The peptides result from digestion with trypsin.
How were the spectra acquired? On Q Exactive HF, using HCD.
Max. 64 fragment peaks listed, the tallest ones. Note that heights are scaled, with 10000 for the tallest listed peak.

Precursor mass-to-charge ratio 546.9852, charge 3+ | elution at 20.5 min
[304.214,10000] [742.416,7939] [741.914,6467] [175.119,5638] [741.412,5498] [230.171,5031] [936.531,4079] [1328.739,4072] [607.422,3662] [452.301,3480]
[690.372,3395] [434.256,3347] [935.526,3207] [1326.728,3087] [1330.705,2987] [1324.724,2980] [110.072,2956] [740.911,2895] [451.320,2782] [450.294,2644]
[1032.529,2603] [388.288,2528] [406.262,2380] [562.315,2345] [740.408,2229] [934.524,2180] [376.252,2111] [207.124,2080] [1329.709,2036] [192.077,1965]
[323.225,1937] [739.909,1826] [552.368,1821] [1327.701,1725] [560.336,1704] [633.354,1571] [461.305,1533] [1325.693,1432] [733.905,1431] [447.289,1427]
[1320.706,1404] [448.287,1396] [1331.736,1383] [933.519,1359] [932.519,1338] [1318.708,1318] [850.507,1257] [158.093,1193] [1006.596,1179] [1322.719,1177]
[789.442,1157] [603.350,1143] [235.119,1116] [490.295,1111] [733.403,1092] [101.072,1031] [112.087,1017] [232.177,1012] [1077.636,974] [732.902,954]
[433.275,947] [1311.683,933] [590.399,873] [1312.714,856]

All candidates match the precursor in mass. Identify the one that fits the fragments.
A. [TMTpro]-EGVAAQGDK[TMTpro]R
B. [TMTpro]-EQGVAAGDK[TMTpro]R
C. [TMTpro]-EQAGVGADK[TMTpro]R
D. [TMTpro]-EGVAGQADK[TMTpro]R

[TMTpro]-EQAGVGADK[TMTpro]R, listed as C.

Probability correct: 0.99
Ion assignments: imm. Q (101.072), imm. R-NH3 (112.087), y1-NH3 (158.093), y1 (175.119), y2^2 (304.214), a1 (406.262), b1 (434.256), b2 (562.315), y2-NH3 (590.399), y9^2 (603.350), y2 (607.422), b3 (633.354), b4 (690.372), b5 (789.442), y5 (850.507), y7 (1006.596), b8 (1032.529), y8 (1077.636)